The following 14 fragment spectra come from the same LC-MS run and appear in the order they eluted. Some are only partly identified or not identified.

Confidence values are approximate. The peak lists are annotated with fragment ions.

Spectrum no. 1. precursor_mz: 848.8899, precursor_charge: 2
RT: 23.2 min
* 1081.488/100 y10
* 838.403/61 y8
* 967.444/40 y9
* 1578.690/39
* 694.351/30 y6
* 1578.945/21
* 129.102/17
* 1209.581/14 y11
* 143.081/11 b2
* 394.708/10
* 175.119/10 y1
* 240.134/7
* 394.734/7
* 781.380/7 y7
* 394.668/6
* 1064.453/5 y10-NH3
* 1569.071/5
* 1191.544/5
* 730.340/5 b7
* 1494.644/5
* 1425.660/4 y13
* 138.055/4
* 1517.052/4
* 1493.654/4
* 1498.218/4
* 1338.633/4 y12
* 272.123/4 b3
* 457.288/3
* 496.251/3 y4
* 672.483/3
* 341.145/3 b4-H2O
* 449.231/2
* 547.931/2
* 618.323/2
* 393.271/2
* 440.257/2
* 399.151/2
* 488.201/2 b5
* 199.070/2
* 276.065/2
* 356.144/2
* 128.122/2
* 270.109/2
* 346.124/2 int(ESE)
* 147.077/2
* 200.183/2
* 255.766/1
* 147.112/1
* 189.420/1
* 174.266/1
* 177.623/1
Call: AAESEKNEGSPTSFSR
Estimated probability: 99%

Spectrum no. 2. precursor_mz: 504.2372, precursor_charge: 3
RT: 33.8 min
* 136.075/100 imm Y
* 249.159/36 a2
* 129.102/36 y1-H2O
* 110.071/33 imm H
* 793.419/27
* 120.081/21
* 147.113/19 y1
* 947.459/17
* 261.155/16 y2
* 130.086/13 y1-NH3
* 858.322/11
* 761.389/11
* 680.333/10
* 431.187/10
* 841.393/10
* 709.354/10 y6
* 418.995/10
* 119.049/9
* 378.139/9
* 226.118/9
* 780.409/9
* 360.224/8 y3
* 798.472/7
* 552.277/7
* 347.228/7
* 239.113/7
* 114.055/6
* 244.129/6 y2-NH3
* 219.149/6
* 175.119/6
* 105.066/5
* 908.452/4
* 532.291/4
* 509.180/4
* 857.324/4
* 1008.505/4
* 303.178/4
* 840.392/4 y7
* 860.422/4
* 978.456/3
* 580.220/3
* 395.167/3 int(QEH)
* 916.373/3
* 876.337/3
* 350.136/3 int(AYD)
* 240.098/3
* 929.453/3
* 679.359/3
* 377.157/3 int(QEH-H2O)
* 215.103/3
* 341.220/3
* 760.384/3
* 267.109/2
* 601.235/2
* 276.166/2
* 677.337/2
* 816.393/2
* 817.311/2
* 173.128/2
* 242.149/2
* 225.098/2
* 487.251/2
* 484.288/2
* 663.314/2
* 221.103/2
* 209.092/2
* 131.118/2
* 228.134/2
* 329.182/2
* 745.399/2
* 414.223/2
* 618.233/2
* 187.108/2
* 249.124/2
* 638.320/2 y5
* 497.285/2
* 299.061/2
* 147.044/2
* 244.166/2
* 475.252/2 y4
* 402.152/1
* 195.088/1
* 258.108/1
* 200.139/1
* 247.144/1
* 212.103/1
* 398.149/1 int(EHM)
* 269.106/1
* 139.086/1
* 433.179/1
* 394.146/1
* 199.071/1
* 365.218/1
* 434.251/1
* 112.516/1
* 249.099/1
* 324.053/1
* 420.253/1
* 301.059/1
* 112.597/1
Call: YIQEHMAYDVNK
Estimated probability: 99%

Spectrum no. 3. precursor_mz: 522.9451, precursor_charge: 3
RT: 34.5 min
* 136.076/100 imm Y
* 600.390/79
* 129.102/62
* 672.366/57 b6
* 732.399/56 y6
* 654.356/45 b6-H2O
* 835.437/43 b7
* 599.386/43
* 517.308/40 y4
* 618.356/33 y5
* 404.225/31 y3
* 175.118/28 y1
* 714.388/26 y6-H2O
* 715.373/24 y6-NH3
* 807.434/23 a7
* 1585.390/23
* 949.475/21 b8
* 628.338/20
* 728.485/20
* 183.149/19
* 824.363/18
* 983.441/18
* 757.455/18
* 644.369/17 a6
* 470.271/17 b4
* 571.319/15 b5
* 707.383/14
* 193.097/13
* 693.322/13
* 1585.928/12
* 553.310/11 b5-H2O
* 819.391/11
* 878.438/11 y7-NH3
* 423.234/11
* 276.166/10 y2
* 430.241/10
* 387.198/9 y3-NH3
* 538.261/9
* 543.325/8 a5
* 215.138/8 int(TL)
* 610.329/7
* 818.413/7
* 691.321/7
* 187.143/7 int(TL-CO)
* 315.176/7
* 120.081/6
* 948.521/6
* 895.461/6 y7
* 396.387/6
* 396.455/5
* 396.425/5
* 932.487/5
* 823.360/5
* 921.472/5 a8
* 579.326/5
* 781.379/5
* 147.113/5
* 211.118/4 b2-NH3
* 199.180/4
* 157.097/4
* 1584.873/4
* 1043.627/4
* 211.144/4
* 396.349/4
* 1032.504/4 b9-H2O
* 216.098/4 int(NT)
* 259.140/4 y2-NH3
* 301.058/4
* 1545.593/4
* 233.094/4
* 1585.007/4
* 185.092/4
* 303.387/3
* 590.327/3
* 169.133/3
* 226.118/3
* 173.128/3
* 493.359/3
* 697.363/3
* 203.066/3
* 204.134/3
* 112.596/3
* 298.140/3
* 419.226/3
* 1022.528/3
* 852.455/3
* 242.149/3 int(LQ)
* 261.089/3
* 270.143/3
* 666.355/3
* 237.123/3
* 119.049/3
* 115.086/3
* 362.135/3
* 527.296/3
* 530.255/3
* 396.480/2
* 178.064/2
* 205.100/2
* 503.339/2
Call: ARLETTYNTLQTR
Estimated probability: 99%
Probable co-eluting peptide: KGESQTTMELSDDKDFTR, charge 4, m/z 522.74; its peaks: 423.234 (y3), 530.255 (b5), 538.261 (y4), 666.355 (y5), 781.379 (y6), 983.441 (y8)

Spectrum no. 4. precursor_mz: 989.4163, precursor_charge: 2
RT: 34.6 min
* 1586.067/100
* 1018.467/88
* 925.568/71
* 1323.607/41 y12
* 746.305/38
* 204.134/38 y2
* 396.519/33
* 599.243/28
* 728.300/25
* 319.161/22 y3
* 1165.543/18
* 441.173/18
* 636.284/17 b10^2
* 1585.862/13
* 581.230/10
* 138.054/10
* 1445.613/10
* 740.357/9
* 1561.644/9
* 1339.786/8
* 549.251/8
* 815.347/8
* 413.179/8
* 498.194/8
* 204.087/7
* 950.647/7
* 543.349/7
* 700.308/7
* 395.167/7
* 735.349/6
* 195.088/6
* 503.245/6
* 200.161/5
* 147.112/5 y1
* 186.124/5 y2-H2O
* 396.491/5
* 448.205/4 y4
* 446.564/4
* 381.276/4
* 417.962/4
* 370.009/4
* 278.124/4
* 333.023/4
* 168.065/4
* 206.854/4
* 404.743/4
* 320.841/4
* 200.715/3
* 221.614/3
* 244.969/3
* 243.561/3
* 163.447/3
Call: NFDFMLDRMTGDSEDGK
Estimated probability: 90%

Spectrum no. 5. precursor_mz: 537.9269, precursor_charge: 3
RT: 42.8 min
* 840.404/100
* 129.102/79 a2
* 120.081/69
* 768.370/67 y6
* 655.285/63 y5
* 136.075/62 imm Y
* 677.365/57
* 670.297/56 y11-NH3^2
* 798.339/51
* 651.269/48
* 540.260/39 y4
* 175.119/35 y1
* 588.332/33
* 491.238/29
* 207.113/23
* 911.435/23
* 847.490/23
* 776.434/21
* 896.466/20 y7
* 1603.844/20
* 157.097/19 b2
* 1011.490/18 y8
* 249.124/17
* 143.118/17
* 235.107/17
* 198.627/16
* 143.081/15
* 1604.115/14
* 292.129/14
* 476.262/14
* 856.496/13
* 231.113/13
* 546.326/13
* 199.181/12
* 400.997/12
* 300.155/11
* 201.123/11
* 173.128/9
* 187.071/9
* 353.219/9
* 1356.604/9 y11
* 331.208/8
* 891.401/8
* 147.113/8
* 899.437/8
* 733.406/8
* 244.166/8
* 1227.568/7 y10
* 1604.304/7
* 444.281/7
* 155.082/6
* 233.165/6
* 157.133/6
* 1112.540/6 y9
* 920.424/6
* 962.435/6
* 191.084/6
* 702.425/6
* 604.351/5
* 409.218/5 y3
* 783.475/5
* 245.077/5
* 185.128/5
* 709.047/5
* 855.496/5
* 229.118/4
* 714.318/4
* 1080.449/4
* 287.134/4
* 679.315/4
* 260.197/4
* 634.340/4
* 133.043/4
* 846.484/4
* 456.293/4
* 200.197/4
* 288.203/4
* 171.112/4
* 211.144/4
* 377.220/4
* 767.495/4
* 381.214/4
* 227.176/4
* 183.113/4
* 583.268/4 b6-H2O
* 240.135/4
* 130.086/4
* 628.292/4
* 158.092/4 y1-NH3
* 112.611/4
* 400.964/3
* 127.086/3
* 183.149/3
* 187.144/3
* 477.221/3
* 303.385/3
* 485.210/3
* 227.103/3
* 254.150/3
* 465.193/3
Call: VGVEDTDKIDMAYR
Estimated probability: 99%
Probable co-eluting peptide: EFFC[+57.0215]C[+57.0215]GVR, charge 2, m/z 537.73; its peaks: 331.208 (y3), 491.238 (y4), 651.269 (y5), 798.339 (y6)

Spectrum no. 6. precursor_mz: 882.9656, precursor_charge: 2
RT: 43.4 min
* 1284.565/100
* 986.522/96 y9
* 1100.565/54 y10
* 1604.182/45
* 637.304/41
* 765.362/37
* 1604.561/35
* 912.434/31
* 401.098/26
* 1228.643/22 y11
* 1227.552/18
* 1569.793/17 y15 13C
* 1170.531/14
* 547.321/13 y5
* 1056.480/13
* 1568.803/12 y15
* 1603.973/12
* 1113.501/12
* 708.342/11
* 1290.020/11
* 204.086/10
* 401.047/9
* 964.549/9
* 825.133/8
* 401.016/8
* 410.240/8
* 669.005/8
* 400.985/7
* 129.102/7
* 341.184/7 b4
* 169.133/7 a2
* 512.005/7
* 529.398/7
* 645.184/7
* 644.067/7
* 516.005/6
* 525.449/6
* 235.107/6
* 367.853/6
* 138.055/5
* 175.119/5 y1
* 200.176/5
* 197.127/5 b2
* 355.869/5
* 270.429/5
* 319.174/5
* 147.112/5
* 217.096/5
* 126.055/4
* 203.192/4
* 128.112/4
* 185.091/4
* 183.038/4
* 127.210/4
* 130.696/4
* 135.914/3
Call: VPSGPVQNPENVGTLTR
Estimated probability: 90%
Probable co-eluting peptide: FSSC[+57.0215]GGGGGSFGAGGGFGSR, charge 2, m/z 883.37; its peaks: 235.107 (b2), 319.174 (y3), 637.304 (y7), 708.342 (y8), 765.362 (y9), 912.434 (y10), 1056.480 (y12), 1113.501 (y13), 1170.531 (y14), 1227.552 (y15), 1284.565 (y16)

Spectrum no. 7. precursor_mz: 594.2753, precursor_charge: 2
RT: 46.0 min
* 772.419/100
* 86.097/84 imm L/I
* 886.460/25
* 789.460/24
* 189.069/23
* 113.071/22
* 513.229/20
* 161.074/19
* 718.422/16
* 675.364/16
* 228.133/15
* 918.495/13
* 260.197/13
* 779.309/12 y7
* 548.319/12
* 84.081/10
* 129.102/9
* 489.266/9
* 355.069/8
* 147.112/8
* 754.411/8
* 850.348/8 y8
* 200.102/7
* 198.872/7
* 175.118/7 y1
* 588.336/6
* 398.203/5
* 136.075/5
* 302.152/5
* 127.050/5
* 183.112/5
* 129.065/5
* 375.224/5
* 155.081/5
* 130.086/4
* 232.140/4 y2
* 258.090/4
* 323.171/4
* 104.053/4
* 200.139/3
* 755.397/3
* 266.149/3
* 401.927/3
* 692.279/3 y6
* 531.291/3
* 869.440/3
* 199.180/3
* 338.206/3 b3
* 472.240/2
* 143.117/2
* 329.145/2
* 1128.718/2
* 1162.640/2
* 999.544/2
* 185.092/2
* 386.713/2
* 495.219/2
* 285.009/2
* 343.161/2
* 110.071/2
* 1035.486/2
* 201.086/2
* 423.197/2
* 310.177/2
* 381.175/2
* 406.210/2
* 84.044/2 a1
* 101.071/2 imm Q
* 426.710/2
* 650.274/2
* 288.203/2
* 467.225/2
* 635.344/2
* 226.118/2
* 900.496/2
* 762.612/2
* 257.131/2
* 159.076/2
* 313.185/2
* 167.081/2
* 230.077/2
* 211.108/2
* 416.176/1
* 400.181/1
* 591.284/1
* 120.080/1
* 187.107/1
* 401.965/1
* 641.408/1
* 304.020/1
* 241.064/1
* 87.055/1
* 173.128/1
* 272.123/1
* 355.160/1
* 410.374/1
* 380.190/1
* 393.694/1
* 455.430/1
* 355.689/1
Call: [-17.0265]-QLIASC[+57.0215]GQDGR
Estimated probability: 95%
Probable co-eluting peptide: GMLNPSVNDLK, charge 2, m/z 594.31; its peaks: 147.112 (y1), 189.069 (b2), 260.197 (y2), 302.152 (b3), 375.224 (y3), 489.266 (y4), 588.336 (y5), 675.364 (y6), 772.419 (y7), 886.460 (y8), 999.544 (y9)

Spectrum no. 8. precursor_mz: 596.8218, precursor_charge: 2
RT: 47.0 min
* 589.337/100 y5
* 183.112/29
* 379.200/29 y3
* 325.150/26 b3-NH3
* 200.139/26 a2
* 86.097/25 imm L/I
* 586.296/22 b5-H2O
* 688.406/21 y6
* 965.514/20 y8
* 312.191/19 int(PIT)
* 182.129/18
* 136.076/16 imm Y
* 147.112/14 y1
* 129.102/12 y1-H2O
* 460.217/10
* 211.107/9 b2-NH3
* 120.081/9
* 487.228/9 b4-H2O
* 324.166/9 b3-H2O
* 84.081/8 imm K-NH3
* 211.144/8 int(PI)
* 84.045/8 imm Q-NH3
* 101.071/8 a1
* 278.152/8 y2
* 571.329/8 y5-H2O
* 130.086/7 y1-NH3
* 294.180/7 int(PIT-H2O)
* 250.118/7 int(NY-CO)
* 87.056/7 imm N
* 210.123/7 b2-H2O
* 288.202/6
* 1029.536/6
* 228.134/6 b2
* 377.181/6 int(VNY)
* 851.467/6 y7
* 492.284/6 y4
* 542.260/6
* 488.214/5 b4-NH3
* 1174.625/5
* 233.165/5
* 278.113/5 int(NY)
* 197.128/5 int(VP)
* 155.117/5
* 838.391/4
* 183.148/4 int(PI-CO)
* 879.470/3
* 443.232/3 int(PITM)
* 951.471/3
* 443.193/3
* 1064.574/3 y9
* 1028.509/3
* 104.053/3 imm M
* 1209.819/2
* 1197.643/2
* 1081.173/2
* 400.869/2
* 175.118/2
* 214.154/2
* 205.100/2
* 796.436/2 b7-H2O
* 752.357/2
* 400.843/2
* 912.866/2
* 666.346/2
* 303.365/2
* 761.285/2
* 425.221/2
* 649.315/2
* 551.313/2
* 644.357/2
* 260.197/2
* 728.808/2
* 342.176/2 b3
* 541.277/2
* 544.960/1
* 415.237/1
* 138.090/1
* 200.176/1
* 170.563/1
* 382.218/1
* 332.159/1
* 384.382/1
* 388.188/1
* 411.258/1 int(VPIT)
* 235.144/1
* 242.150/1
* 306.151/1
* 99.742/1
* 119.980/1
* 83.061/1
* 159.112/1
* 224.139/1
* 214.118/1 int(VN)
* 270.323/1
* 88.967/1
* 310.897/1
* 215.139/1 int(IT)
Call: QVNYVPITMK
Estimated probability: 99%

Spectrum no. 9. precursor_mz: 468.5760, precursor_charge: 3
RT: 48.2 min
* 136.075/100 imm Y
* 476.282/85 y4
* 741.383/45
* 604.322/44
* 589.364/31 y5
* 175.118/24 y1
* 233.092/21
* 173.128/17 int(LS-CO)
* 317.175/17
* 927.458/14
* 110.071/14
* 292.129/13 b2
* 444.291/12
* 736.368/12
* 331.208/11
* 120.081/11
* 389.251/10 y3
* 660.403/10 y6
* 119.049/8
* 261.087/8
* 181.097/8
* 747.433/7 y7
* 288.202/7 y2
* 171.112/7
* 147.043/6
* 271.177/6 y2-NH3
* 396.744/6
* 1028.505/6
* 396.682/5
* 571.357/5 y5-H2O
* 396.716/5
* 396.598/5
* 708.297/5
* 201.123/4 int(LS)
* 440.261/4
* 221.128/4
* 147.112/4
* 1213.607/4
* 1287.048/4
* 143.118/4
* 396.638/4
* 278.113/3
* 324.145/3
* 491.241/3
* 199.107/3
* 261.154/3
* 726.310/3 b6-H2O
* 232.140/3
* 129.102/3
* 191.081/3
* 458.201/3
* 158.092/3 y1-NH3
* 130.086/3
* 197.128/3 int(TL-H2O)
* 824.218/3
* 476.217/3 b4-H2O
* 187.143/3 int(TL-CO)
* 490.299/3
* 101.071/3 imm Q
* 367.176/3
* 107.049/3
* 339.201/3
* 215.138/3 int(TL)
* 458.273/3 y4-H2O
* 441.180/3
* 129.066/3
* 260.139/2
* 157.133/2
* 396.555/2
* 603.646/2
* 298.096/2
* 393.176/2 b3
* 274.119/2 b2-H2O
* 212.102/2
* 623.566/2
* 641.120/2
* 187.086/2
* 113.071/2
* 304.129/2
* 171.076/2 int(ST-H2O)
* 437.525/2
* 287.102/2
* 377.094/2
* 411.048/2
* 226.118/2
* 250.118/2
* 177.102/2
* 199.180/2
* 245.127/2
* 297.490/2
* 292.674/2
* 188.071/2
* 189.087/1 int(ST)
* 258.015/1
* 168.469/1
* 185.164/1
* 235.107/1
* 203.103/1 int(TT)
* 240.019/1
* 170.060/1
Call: YQTTYSALSTLR
Estimated probability: 99%

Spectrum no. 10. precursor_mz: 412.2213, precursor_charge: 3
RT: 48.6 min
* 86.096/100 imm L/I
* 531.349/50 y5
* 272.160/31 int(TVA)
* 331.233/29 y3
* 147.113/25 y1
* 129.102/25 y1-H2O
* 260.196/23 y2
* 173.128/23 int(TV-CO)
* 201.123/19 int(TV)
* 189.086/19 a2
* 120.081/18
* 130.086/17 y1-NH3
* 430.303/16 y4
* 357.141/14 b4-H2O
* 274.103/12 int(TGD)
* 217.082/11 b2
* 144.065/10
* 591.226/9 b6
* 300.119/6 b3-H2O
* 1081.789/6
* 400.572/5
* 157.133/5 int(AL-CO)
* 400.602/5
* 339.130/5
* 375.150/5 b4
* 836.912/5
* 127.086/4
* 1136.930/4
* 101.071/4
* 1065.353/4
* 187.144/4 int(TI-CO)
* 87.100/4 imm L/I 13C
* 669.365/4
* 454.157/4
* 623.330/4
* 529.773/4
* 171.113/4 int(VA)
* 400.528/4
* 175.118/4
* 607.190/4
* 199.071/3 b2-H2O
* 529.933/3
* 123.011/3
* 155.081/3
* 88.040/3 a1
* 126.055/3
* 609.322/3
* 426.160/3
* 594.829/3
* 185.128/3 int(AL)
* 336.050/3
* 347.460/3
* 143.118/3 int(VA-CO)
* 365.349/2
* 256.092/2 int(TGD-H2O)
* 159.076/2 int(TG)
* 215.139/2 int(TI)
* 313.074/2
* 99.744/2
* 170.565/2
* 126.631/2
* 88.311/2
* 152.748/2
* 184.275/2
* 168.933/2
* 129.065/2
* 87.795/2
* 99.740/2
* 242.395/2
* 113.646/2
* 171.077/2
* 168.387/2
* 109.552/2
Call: DTTGDTITVALK
Estimated probability: 99%

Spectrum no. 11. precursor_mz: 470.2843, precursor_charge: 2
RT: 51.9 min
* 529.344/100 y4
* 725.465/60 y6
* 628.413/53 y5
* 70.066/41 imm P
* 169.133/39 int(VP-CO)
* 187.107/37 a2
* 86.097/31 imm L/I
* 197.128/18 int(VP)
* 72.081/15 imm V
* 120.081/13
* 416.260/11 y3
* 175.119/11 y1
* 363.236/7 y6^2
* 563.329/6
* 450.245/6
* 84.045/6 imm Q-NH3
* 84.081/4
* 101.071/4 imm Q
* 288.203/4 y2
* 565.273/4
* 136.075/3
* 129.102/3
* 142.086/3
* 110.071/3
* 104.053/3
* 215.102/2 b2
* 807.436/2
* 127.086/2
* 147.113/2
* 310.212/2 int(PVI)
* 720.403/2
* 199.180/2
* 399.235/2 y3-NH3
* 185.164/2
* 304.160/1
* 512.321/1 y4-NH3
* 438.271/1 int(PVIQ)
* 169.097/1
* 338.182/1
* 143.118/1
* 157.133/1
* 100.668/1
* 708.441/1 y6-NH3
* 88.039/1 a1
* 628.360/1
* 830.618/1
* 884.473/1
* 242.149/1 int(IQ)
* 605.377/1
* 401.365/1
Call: DVPVIQLR
Estimated probability: 99%

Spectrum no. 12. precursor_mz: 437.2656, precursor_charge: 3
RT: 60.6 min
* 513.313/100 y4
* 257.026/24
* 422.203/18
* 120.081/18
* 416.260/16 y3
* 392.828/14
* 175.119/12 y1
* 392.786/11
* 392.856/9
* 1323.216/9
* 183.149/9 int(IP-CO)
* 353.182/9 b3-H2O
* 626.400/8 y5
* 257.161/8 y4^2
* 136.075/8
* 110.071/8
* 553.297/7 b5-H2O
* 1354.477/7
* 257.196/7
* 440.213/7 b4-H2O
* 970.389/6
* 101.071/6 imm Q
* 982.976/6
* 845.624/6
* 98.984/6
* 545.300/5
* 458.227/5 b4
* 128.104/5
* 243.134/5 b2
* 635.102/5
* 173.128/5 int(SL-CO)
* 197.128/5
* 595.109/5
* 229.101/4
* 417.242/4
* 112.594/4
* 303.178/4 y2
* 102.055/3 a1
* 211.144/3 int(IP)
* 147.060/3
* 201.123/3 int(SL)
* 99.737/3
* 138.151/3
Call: EIQSLIIPIQR
Estimated probability: 99%

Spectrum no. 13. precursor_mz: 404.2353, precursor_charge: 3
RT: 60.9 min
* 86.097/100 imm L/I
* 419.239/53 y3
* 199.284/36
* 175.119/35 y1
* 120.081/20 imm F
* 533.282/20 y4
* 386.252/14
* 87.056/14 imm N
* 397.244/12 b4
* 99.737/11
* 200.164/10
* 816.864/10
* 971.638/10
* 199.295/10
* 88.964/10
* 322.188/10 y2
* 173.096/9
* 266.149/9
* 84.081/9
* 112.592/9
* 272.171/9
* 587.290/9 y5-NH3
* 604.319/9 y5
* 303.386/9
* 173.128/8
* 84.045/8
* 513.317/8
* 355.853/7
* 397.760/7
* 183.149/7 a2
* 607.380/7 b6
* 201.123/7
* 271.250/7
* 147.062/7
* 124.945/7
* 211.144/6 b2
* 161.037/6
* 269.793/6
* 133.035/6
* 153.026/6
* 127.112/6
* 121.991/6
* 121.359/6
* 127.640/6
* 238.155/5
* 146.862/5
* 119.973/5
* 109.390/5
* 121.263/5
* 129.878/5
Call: IPSVPIANPFR
Estimated probability: 99%

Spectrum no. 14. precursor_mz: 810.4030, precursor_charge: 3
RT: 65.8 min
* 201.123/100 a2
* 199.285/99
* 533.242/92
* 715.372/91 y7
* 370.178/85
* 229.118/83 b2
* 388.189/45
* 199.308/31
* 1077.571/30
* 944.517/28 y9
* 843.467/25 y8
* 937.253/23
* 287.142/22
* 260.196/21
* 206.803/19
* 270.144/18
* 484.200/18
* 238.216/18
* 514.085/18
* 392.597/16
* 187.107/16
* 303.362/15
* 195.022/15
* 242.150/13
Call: DLIDVGEC[+57.0215]LNDQLTKPSVGAER
Estimated probability: 60%

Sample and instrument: The biological source of the sample is Schistosoma mansoni. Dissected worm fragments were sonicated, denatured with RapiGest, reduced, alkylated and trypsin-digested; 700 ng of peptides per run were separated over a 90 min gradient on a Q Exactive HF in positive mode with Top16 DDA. Sample conditions: material: esophageal fragment of adult worm; time: adult, 45 days after mouse infection. The digesting enzyme was trypsin. Instrument: Q Exactive HF.